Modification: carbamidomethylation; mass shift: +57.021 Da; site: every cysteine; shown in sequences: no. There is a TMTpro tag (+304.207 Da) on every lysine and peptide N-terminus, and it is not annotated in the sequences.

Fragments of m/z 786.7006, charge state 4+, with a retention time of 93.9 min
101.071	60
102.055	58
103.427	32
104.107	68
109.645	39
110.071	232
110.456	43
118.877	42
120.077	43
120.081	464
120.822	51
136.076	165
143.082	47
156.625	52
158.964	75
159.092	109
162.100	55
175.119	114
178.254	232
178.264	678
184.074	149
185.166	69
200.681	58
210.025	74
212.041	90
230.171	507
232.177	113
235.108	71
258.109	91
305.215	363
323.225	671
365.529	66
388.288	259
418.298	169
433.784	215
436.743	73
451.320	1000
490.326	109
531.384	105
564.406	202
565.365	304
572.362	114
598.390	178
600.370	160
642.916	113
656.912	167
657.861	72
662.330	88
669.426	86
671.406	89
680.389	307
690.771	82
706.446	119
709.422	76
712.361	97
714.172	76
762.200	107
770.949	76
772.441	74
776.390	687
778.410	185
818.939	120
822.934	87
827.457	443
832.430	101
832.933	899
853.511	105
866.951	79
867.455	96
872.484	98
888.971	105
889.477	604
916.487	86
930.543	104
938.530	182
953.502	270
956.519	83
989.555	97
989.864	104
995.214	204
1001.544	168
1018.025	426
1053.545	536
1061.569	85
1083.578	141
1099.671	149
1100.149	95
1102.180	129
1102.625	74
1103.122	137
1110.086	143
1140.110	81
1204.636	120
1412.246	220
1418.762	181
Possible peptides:
#1 KEIYGLVETFNFRPNEFK (0.99)
PTMs: only the fixed ones
Elemental formula: C129[13C]21H230N28[15N]6O38
Theoretical neutral mass: 3142.7637 Da
Precursor error: +3.1 ppm
Share of listed intensity explained: 22%
Backbone bonds with an ion: 9 of 17
Protein: ATP synthase mitochondrial F1 complex assembly factor 1 (Atpaf1, Q811I0)
Marked peaks:
mz,ion
102.055,immonium E
120.081,immonium F
136.076,immonium Y
305.215,tag ion
433.784,b2(2+)
451.320,y1
490.326,b3(2+)
598.390,y2
600.370,b5(2+)
656.912,b6(2+)
706.446,b7(2+)
709.422,y3-H2O
866.951,y11(2+)
867.455,y11(2+)+i
916.487,y12(2+)
938.530,y5
1001.544,y14(2+)

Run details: The sample material stems from Mus musculus. Recorded for this sample: material: heart. Proteolysis: trypsin. The measurements used Orbitrap Fusion Lumos as the mass spectrometer and HCD for fragmentation.